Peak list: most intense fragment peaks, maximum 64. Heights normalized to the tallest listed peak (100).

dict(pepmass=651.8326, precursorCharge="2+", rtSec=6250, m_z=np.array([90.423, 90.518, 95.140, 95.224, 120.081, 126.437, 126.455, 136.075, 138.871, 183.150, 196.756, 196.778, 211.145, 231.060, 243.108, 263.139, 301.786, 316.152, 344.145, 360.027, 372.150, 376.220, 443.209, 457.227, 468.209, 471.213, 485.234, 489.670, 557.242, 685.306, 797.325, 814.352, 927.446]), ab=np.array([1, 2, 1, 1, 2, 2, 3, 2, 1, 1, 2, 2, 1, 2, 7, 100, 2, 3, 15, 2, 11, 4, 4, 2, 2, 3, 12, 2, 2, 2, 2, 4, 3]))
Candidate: DDLVNQEILPF
Probability: 0.99
Other possibilities: none in contention
Elemental formula: C59H91N13O20
Theoretical neutral mass: 1301.6503 Da
Mass error: +0.2 ppm
Share of listed intensity explained: 85%
Bonds covered: 7 of 10
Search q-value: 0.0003
Protein's organism: Sordaria macrospora
Observed mass: 1301.651 Da
Termini: one end was not made by the enzyme
Order not fixed by the main ion series: N5-Q6, P10-F11
Labelled peaks: 263.139 y2 | 376.220 y3 | 231.060 b2 | 344.145 b3 | 443.209 b4 | 685.306 b6 | 814.352 b7 | 927.446 b8 | 797.325 b7-NH3 | 316.152 a3 | 183.150 int LP-CO | 211.145 int LP | 243.108 int NQ | 372.150 int NQE | 485.234 int NQEI | 120.081 immonium F

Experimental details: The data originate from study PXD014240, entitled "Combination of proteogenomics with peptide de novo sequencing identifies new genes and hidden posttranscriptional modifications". Material from Sordaria macrospora was analysed. Sample conditions: strain: R19027 (wild type); genotype: wild type; genome: PRJNA391581; material: mycelium; time: 7 days; medium: BMM liquid medium; method: trypsin digestion, pH 8. Cleavage enzyme: trypsin.